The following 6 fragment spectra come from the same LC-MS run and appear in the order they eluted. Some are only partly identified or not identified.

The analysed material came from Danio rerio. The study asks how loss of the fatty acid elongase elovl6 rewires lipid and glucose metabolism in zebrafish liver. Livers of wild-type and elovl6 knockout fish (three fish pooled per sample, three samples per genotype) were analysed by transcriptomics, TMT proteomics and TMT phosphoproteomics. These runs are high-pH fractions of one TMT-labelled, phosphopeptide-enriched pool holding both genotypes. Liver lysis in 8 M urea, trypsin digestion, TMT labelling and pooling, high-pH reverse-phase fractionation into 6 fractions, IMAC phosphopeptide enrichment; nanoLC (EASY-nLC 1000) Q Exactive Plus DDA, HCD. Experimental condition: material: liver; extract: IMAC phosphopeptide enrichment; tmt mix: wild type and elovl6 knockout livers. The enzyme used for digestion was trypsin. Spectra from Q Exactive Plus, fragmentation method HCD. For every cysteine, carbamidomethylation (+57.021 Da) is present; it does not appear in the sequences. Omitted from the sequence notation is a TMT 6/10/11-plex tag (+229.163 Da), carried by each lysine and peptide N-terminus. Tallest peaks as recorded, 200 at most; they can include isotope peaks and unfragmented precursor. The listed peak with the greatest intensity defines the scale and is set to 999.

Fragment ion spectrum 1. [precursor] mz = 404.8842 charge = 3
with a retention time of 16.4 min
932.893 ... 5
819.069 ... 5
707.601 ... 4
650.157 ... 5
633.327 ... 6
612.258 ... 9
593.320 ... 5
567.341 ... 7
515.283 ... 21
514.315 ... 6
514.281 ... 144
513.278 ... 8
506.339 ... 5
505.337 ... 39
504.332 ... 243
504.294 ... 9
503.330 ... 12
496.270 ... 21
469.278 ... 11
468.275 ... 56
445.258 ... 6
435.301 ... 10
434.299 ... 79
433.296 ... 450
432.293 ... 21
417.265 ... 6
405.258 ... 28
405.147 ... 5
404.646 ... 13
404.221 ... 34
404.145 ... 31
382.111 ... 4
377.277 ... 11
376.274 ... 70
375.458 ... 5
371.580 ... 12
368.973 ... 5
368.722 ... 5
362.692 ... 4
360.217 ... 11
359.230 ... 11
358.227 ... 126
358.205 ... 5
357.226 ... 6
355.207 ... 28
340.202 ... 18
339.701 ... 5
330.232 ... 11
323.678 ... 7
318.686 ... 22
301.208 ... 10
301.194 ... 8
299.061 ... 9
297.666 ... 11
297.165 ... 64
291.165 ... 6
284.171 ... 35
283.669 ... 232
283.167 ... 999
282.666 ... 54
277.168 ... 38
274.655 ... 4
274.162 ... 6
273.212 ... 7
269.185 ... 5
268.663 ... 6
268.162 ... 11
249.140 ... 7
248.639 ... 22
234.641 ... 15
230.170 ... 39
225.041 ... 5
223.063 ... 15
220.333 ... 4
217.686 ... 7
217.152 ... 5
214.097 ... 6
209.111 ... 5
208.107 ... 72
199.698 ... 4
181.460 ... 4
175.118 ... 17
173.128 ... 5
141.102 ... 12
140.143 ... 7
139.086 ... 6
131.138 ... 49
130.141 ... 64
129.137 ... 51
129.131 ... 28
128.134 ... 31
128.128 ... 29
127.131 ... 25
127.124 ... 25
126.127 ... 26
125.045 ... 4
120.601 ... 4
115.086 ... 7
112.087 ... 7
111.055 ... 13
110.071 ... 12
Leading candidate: AGSS(ph)PAGK [moderate, 80%]; or AGS(ph)SPAGK [very low, 20%]
Positional isomers that this scan does not fully resolve.
Fragment assignments for the leading candidate:
y2	433.296
y3	504.332
b4-H3PO4	514.281
b2	358.227
y2 13C	434.299
y1	376.274
reporter	130.141
reporter	129.137
reporter	131.138
y3 13C	505.337
intact tag	230.170
reporter	128.134
reporter	128.128
reporter	129.131
reporter	126.127
reporter	127.124
reporter	127.131
b4-H3PO4 13C	515.283
y1 13C	377.277
b2 13C	359.230
a2	330.232
y2 13C2	435.301
b1	301.208
b4	612.258
y4 2+	301.194
a1	273.212
b3	445.258
a3	417.265
y2 2+	217.152
y3 13C2	506.339

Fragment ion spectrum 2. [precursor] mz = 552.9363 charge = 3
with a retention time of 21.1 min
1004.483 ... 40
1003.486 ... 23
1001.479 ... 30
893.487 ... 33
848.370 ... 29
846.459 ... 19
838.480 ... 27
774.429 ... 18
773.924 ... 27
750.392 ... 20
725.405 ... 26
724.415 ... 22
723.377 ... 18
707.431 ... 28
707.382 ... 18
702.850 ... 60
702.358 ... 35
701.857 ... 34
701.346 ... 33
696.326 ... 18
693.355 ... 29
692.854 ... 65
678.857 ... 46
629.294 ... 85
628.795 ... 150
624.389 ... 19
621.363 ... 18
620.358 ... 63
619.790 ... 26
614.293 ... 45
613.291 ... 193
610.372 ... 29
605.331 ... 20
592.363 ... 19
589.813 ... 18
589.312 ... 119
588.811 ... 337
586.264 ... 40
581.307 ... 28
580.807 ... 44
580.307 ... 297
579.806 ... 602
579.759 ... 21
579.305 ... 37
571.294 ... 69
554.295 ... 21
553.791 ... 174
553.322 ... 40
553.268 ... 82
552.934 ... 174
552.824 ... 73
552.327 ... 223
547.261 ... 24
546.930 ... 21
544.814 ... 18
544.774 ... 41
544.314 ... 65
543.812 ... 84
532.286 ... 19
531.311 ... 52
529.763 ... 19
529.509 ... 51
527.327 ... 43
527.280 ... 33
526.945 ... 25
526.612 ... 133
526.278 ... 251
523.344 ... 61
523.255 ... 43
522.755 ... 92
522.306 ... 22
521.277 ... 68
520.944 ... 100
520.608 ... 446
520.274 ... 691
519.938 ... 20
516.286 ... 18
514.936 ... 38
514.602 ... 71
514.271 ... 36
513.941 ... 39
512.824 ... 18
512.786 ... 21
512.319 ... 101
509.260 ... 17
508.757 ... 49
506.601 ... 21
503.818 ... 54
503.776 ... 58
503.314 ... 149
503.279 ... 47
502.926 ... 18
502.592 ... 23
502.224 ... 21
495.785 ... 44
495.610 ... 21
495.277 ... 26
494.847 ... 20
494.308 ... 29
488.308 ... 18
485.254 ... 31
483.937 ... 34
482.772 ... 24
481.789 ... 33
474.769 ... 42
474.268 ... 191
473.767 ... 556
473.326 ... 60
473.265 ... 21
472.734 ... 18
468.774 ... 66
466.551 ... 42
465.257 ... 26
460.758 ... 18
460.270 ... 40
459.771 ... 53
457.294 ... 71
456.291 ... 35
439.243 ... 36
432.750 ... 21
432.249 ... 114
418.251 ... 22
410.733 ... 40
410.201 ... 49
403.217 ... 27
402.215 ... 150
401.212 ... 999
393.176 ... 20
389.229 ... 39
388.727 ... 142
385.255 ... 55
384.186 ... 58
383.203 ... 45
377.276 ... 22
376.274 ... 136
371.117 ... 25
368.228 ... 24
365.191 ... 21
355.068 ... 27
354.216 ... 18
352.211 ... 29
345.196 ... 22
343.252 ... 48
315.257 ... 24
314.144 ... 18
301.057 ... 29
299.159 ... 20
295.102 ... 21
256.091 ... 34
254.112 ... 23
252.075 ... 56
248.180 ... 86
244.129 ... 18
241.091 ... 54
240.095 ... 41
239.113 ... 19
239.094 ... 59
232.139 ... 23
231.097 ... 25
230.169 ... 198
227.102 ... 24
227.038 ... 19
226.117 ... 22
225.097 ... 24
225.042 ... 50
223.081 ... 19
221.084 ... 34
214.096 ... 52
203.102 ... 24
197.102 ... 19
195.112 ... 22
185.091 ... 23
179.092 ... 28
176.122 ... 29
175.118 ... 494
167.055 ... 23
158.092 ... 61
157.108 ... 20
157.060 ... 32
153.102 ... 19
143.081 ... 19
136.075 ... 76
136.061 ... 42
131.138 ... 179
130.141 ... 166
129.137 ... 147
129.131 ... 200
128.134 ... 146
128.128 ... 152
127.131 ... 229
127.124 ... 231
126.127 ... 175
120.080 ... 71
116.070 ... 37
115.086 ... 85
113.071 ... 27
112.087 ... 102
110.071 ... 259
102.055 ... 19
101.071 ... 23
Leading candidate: INYSRT(ph)PDPER [very high, 98%]
Fragment assignments:
y3	401.212
precursor-H3PO4 3+	520.274
b8-H3PO4 2+	579.806
b6-H3PO4 2+	473.767
y1	175.118
precursor-H3PO4 3+ 13C	520.608
b8-H3PO4 2+ 13C	580.307
reporter	127.124
reporter	127.131
reporter	129.131
intact tag	230.169
y5	613.291
b6-H3PO4 2+ 13C	474.268
reporter	131.138
reporter	126.127
precursor 3+	552.934
reporter	130.141
reporter	128.128
b8 2+	628.795
y3 13C	402.215
reporter	129.137
reporter	128.134
b5 2+	432.249
imm R-NH3	112.087
precursor-H3PO4 3+ 13C2	520.944
b6 2+	522.755
b8 2+ 13C	629.294
precursor 3+ 13C	553.268
imm Y	136.075
b2	457.294
precursor-H3PO4 3+ 13C3	521.277
b10-H3PO4 2+	692.854
b3	620.358
y1-NH3	158.092
y3-NH3	384.186
b1	343.252
y5 13C	614.293
y3-H2O	383.203
b8-H3PO4 2+ 13C2	580.807
b6 2+ 13C	523.255
b6-H3PO4 2+ 13C2	474.769
b10-H3PO4 2+ 13C	693.355
y1 13C	176.122
b8-H3PO4 2+ 13C3	581.307
y3 13C2	403.217
b8-H2O 2+	619.790
int. PE	227.102
precursor-NH3 3+	547.261
a1	315.257
b5 2+ 13C	432.750
precursor-H2O 3+	546.930
y1-H2O	157.108
b5-NH3	846.459
a3	592.363
imm E	102.055
b3 13C	621.363
y6-H3PO4	696.326

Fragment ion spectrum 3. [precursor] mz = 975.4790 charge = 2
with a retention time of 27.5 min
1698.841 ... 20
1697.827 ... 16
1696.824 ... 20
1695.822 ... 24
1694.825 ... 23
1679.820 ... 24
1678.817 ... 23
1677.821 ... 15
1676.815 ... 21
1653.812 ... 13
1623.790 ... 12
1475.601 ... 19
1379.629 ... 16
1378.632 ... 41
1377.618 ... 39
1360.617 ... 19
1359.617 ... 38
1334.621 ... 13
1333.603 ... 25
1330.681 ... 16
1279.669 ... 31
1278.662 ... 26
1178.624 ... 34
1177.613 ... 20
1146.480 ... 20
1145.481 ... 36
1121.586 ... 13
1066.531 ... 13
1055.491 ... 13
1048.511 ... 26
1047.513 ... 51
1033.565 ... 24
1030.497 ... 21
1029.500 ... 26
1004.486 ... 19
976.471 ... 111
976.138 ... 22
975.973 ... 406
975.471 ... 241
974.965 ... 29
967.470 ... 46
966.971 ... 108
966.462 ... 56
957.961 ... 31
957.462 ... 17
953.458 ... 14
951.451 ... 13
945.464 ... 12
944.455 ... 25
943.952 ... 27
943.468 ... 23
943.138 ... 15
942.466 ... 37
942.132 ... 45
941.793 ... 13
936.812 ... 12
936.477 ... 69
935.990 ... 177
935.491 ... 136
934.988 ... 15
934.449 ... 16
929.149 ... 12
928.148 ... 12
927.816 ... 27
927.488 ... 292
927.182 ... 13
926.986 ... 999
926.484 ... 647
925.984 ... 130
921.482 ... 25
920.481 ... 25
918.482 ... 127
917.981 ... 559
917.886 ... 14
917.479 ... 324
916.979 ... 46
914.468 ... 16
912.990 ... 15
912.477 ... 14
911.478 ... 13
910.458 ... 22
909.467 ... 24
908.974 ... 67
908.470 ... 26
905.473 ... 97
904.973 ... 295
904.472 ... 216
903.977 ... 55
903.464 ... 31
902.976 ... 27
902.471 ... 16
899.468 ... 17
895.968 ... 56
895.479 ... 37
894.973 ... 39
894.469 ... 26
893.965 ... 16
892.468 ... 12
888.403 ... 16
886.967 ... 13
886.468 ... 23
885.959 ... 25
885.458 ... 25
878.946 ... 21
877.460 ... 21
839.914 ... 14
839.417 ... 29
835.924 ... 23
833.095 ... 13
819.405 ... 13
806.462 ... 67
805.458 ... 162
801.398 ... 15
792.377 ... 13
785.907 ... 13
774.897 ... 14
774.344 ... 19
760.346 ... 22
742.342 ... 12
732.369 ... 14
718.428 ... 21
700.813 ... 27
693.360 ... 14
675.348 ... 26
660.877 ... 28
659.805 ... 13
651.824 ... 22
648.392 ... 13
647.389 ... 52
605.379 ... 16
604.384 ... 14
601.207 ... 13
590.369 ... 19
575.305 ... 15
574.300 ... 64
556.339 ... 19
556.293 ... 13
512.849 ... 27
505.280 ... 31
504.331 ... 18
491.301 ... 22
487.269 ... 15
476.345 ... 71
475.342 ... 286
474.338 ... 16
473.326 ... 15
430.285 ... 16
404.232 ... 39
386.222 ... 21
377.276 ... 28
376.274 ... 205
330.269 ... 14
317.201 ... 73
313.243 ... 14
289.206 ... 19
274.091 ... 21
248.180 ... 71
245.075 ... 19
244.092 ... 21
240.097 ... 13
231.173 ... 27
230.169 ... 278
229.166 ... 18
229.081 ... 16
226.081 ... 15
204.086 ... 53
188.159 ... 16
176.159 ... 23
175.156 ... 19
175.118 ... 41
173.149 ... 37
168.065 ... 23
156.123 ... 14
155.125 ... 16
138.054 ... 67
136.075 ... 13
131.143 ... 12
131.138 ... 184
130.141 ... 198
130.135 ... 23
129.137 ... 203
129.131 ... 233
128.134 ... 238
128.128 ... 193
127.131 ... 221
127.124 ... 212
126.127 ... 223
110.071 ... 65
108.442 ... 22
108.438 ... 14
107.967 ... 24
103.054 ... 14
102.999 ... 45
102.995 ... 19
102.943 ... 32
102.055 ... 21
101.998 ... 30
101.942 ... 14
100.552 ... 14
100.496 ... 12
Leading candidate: SSTS(ph)TGSLDSAGDVK [high, 95%]
Fragment assignments:
precursor-H3PO4 2+ 13C	926.986
precursor-H3PO4 2+	926.484
precursor 2+ 13C	975.973
precursor-H3PO4 2+ 13C2	927.488
y2	475.342
intact tag	230.169
precursor 2+	975.471
reporter	128.134
reporter	129.131
reporter	126.127
reporter	127.131
reporter	127.124
y1	376.274
reporter	129.137
reporter	130.141
reporter	128.128
reporter	131.138
y6	805.458
precursor 2+ 13C2	976.471
precursor-H2O 2+ 13C	966.971
b1	317.201
y2 13C	476.345
y6 13C	806.462
b4-H3PO4	574.300
precursor-H2O 2+	966.462
y4	647.389
b9-H3PO4	1047.513
precursor-H2O 2+ 13C2	967.470
b13-H3PO4 13C	1378.632
b13-H3PO4	1377.618
b2	404.232
b9	1145.481
y11 13C	1279.669
y7-NH3	903.464
b3	505.280
y1 13C	377.276
intact tag 13C	231.173
b9-H3PO4 13C	1048.511
y11	1278.662
b5-H3PO4	675.348
y7 13C	921.482
y7	920.481
y8	1033.565
reporter	130.135
y5	718.428
b2-H2O	386.222
int. AGD	244.092
b9 13C	1146.480
y10	1177.613
a1	289.206
b13	1475.601
y3	590.369
y7-H2O	902.471
b13-H3PO4 13C2	1379.629
b3-H2O	487.269
b4-H3PO4 13C	575.305
b6-H3PO4	732.369
y4 13C	648.392
b7-H3PO4	819.405
reporter	131.143

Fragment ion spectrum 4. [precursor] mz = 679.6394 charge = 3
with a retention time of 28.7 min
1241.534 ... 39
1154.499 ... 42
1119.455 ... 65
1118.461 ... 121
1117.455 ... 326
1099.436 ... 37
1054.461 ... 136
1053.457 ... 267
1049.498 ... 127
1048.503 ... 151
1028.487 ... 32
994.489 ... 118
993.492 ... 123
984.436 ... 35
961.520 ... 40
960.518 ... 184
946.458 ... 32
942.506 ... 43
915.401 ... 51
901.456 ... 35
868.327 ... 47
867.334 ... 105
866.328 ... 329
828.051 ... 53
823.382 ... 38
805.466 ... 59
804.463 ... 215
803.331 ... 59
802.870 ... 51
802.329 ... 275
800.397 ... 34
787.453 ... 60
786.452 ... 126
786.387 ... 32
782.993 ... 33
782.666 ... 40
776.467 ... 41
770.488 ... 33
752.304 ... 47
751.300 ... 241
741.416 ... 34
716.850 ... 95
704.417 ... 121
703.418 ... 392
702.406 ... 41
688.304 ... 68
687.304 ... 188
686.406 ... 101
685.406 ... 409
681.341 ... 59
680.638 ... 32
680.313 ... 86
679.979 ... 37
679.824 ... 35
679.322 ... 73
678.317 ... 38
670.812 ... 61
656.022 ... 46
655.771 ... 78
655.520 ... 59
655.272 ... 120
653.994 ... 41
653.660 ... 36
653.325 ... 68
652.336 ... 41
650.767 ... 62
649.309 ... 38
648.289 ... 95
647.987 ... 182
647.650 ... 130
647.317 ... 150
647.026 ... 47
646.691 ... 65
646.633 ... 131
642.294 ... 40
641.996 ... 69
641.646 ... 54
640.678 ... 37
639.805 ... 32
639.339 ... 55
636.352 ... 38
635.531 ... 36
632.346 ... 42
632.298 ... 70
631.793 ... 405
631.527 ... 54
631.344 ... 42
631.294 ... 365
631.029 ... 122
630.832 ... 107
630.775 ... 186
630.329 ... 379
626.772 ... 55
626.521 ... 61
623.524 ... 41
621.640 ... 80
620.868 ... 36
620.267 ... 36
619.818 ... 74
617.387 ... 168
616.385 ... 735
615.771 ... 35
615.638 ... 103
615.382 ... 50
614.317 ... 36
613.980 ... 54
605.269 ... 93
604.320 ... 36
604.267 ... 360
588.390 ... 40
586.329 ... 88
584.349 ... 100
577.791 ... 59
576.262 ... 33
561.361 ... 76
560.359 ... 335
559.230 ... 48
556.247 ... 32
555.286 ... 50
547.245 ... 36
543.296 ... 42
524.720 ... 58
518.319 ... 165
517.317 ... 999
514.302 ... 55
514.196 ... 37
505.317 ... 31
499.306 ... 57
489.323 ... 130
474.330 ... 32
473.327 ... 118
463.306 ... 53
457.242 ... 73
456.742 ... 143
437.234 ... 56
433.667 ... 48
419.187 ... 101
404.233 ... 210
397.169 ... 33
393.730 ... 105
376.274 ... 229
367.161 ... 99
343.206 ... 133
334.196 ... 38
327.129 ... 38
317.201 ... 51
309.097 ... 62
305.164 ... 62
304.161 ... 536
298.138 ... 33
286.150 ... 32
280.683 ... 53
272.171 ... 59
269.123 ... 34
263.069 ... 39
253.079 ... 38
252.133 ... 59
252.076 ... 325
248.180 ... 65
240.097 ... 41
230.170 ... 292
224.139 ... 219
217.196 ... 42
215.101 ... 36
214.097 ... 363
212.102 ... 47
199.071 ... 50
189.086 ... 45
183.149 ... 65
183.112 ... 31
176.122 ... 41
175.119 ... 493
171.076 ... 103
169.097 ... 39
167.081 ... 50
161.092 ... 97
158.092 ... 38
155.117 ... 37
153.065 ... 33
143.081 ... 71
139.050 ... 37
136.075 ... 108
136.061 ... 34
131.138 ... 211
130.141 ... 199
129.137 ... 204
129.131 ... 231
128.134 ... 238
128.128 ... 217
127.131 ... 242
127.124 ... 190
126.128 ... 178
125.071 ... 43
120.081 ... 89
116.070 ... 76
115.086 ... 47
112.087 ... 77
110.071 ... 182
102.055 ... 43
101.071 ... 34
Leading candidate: SSLVSTSS(ph)LDM(ox)GQDER [moderate, 65%]; or SSLVSTS(ph)SLDM(ox)GQDER [very low, 30%]
Positional isomers that this scan does not fully resolve.
Fragment assignments for the leading candidate:
b3	517.317
b4	616.385
y2	304.161
y1	175.119
b5-H2O	685.406
b5	703.418
y5	604.267
y7	866.328
intact tag	230.170
y7-CH4SO	802.329
reporter	127.131
y6	751.300
reporter	128.134
reporter	129.131
reporter	128.128
b6	804.463
reporter	131.138
b2	404.233
reporter	129.137
reporter	130.141
reporter	127.124
y6-CH4SO	687.304
b8-H3PO4	960.518
reporter	126.128
b4 13C	617.387
b3 13C	518.319
a3	489.323
b6-H2O	786.452
b5 13C	704.417
y7 13C	867.334
b5-H2O 13C	686.406
y3	419.187
y5 13C	605.269
imm R-NH3	112.087
y6-CH4SO 13C	688.304
y2 13C	305.164
b6-H2O 13C	787.453
y7-CH4SO 13C	803.331
b6 13C	805.466
y9-H3PO4 2+	524.720
b3-H2O	499.306
b1	317.201
y7 2+	433.667
y6 13C	752.304
imm E	102.055
y1 13C	176.122
a6	776.467
b8-H3PO4 13C	961.520
a4	588.390
y1-NH3	158.092
y4	547.245
imm Q	101.071
y2-H2O	286.150

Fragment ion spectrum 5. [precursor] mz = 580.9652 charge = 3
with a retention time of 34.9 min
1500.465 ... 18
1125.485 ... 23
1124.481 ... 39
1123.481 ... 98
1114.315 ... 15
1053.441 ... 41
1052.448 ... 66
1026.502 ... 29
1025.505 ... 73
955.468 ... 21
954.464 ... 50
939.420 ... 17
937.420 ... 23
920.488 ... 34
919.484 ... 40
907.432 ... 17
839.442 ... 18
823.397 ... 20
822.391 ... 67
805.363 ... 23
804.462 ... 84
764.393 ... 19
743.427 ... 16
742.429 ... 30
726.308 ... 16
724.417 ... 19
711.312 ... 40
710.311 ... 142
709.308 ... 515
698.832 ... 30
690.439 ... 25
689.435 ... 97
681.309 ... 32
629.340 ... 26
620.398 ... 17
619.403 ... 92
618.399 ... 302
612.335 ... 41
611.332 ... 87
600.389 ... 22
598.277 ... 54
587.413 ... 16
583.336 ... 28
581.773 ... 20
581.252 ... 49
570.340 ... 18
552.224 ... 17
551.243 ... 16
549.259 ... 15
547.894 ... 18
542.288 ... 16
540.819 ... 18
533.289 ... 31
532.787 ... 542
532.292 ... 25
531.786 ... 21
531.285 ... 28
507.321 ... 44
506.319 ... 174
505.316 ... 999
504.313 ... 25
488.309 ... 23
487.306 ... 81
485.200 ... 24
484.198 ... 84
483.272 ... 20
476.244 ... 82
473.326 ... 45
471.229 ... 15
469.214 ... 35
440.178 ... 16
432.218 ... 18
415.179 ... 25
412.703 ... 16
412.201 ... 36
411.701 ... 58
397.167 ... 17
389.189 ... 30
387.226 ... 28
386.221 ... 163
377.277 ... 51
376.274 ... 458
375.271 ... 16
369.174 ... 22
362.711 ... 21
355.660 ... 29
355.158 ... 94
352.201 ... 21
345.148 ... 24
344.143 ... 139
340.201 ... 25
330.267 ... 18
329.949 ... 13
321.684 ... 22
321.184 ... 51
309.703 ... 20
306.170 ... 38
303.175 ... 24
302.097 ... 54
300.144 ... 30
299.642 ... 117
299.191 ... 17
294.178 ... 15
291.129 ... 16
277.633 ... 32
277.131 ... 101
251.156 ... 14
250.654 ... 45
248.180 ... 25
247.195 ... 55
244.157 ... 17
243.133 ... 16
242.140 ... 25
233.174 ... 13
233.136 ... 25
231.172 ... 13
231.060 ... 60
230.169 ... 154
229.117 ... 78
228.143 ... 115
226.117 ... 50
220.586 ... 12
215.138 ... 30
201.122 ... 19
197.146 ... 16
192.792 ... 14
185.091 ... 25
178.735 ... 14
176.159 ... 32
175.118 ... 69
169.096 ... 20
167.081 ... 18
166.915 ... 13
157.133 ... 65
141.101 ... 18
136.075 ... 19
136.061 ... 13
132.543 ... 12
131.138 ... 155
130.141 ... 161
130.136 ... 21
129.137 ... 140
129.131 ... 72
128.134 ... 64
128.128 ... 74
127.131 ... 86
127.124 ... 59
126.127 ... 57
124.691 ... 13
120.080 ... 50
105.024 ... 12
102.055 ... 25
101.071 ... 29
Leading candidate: S(ph)SPQLDDAIEK [high, 85%]; or SS(ph)PQLDDAIEK [very low, 10%]
Positional isomers that this scan does not fully resolve.
Fragment assignments for the leading candidate:
y2	505.316
b4	709.308
y1	376.274
y3	618.399
y2 13C	506.319
b2-H3PO4	386.221
reporter	130.141
reporter	131.138
intact tag	230.169
b4 13C	710.311
reporter	129.137
int. LDD	344.143
b8	1123.481
y4	689.435
y3 13C	619.403
b4-H3PO4	611.332
reporter	127.131
y5	804.462
b2	484.198
y2-H2O	487.306
int. LD	229.117
reporter	128.128
b8-H3PO4	1025.505
reporter	129.131
b5	822.391
b7	1052.448
reporter	128.134
int. DD	231.060
reporter	127.124
reporter	126.127
int. DDA	302.097
y1 13C	377.277
int. PQ	226.117
b7-H3PO4	954.464
y2 13C2	507.321
b4-H3PO4 13C	612.335
b4 13C2	711.312
y6	919.484
b8 13C	1124.481
y6 13C	920.488
a4	681.309
int. IE-CO	215.138
b8-H3PO4 13C	1026.502
imm Q	101.071
b2-H3PO4 13C	387.226
y9 2+	629.340
int. SP	185.091
imm E	102.055
int. LDDA	415.179
y4 13C	690.439
b2 13C	485.200
int. LDD 13C	345.148
b6	937.420
b8 13C2	1125.485
b5-NH3	805.363
y2-H2O 13C	488.309
y3-H2O	600.389
a1	369.174
reporter	130.136
b7-H3PO4 13C	955.468
b5 13C	823.397
y3 2+	309.703
b3-H3PO4	483.272
b5-H3PO4	724.417
int. LD-CO	201.122
int. SP-H2O	167.081
b6-H3PO4	839.442
b1	397.167
y2-H2O 2+	244.157
int. IE	243.133
intact tag 13C	231.172

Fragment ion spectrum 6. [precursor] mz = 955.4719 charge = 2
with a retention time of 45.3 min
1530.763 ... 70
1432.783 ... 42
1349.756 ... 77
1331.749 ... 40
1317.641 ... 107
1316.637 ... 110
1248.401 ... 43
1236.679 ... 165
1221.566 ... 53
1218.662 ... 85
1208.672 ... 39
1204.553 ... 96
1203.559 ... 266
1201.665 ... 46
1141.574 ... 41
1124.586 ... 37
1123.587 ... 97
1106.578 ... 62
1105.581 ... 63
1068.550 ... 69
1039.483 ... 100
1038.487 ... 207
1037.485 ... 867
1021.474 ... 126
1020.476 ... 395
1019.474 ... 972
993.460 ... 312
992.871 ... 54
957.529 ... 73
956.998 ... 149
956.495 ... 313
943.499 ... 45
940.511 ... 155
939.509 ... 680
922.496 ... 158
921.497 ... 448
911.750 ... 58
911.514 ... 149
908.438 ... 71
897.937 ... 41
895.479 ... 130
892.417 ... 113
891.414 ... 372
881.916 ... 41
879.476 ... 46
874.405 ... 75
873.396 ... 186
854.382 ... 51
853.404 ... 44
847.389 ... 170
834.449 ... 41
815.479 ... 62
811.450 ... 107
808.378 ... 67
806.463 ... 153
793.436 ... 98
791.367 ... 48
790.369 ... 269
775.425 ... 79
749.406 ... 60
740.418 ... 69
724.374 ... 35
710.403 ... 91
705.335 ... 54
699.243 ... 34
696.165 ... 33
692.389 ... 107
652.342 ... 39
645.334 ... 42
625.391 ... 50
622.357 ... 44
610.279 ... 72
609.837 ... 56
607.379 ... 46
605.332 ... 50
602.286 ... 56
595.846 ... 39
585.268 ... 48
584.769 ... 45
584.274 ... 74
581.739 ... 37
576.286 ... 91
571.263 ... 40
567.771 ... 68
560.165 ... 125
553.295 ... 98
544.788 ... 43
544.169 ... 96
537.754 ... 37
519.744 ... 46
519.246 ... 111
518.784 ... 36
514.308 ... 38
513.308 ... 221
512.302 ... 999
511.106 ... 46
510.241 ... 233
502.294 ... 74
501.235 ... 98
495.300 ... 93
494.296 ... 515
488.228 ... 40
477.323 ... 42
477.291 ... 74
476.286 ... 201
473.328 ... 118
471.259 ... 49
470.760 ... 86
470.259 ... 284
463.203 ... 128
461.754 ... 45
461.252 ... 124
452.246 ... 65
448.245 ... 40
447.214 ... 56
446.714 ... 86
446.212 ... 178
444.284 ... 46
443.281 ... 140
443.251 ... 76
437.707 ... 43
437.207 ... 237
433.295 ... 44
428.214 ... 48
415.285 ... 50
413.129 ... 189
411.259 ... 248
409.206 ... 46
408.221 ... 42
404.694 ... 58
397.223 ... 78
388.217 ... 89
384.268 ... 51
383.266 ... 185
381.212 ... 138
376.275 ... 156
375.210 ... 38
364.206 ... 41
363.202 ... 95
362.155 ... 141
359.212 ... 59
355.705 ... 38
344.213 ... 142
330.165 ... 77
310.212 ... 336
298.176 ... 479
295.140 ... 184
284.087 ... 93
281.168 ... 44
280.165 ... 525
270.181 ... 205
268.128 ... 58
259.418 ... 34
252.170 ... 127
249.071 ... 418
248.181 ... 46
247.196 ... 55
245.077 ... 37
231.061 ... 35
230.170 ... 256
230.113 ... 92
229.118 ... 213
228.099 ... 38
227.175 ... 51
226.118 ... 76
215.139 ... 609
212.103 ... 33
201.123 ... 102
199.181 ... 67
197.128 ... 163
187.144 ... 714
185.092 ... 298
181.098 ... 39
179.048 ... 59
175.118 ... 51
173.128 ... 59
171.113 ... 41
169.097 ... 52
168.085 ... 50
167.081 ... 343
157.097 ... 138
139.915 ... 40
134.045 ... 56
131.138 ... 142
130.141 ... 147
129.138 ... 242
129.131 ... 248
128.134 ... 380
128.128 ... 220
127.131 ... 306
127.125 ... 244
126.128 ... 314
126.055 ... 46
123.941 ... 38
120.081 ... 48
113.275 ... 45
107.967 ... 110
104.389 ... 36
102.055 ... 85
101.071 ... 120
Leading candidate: NVS(ph)PTTQPSIITIDD [very high, 99%]
Fragment assignments:
b3-H3PO4	512.302
b7-H2O	1019.474
b7	1037.485
b7-H3PO4	939.509
int. PSI-H2O	280.165
int. PSI	298.176
y2	249.071
b7-H2O 13C	1020.476
reporter	128.134
b6-H2O	891.414
reporter	126.128
reporter	127.131
b5-H2O	790.369
b9-H2O	1203.559
intact tag	230.170
reporter	129.131
int. PSII	411.259
reporter	127.125
reporter	129.138
b3-H3PO4 13C	513.308
reporter	128.128
b7 13C	1038.487
b10-H3PO4	1236.679
b7-H3PO4 13C	940.511
reporter	130.141
reporter	131.138
b1	344.213
y3	362.155
b2	443.281
y4	463.203
b7-H2O 13C2	1021.474
imm Q	101.071
b6-H2O 13C	892.417
b10-H2O	1316.637
b10-H2O 13C	1317.641
b6-H3PO4	811.450
b7 13C2	1039.483
b9-H3PO4	1123.587
b9-H2O 13C	1204.553
y5	576.286
b5-H3PO4	710.403
int. TID	330.165
b11-H3PO4	1349.756
int. ITID	443.251
b3	610.279
b12-H2O	1530.763
b5	808.378
y1	134.045
b9	1221.566
a2	415.285
int. PSIITI	625.391
int. PTTQ	428.214
b5-H2O 13C	791.367
b2 13C	444.284
int. PSI-H2O 13C	281.168
b3-H3PO4 13C2	514.308
b9-H3PO4 13C	1124.586
y2-H2O	231.061